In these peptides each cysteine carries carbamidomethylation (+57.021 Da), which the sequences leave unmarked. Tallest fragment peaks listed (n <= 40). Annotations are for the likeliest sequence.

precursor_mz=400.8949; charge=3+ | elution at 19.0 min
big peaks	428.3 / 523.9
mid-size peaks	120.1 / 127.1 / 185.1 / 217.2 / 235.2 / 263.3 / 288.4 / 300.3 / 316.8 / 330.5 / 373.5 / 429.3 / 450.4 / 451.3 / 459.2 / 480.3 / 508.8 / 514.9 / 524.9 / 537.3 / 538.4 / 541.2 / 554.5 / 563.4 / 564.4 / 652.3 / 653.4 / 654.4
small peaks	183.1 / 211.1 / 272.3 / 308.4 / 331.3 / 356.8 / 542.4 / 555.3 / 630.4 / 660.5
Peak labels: 185.1 is y1 +R(+10), 300.3 is y2 +D, 428.3 is y3 +Q, 541.2 is y4 +L, 459.2 is y7^2 +R(+10)PL, 523.9 is y8^2 +E, 450.4 is b4, 660.5 is b6 +PL, 508.8 is b9^2 +LQD, 514.9 is y8-H2O^2, 563.4 is y9-H2O^2, 127.1 is a2, 429.3 is y3 iso1, 542.4 is y4 iso1
Proposed sequence: GPER(+10)PLLQDR(+10)
Confidence: 0.99
PTMs: a heavy SILAC label on R4 and a heavy SILAC label on R10
Chemical formula: C38[13C]12H85N9[15N]8O16
Calculated mass: 1199.6526 Da
Mass error: +8.6 ppm
Matched intensity: 55%
Cleavages seen: 7 of 9
Protein match: Probable helicase senataxin (Setx, A2AKX3)
Location: 2496-2505
Precursor neutral mass: 1199.663 Da

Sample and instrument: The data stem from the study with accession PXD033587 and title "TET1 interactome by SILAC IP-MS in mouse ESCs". Sample from Mus musculus. Sample details: material: embryonic stem cells; silac mix: empty vector IP (light) vs Tet1 FLAG IP (heavy). Proteins were proteolysed with trypsin. The fragmentation method was CID, and the measurements were made on LTQ Orbitrap Velos. Fragment m/z values are accurate only to about 0.5.